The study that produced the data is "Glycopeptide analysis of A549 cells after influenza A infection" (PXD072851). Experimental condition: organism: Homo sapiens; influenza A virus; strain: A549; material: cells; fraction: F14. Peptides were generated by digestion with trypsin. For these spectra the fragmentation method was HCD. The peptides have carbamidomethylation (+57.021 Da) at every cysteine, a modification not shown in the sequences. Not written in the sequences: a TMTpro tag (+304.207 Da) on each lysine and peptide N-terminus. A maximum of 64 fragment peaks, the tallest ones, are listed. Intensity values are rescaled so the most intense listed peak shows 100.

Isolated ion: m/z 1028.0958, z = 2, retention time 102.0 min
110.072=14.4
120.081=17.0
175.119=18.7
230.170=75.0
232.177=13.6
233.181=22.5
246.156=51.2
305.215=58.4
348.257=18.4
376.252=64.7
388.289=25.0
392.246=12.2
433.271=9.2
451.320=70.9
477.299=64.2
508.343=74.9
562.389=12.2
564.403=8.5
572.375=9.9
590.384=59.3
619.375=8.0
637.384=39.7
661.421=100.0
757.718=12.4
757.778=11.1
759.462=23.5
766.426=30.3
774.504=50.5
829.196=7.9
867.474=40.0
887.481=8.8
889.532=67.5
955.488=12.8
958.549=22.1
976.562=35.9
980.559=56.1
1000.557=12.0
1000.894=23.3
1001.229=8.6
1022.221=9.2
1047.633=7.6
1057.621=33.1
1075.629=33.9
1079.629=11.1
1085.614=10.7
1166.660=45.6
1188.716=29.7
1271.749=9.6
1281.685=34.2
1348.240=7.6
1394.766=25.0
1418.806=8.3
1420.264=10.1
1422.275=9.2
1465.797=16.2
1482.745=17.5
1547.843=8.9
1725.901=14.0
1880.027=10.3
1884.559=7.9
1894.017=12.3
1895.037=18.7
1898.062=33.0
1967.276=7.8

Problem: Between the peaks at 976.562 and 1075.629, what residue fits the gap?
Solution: A residue mass of 99.068, that of valine (V), matches the observed gap of 99.067.

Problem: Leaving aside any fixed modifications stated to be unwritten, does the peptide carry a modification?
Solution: No modifications to list.

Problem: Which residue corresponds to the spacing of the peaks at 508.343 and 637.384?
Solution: Here the gap is 129.041, a match for glutamate (E) with its residue mass of 129.043.

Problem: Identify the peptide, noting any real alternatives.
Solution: ATLALDSVLTEEGK (secure)

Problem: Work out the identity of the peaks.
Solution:
- 451.320: y1+
- 508.343: y2+
- 637.384: y3+
- 766.426: y4+
- 867.474: y5+
- 980.559: y6+
- 1079.629: y7+
- 1166.660: y8+
- 1281.685: y9+
- 1394.766: y10+
- 1465.797: y11+
- 376.252: b1+
- 477.299: b2+
- 590.384: b3+
- 661.421: b4+
- 774.504: b5+
- 889.532: b6+
- 976.562: b7+
- 1075.629: b8+
- 1188.716: b9+
- 1418.806: b11+
- 1547.843: b12+
- 619.375: y3-H2O+
- 572.375: b3-H2O+
- 958.549: b7-H2O+
- 1057.621: b8-H2O+
- 1271.749: b10-H2O+
- 348.257: a1+
- 562.389: a3+
- 1047.633: a8+
- 305.215: tag ion

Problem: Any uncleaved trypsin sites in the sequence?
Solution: No missed sites.

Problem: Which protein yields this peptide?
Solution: A-kinase anchor protein 13 (AKAP13, Q12802, Homo sapiens), residues 900 to 913.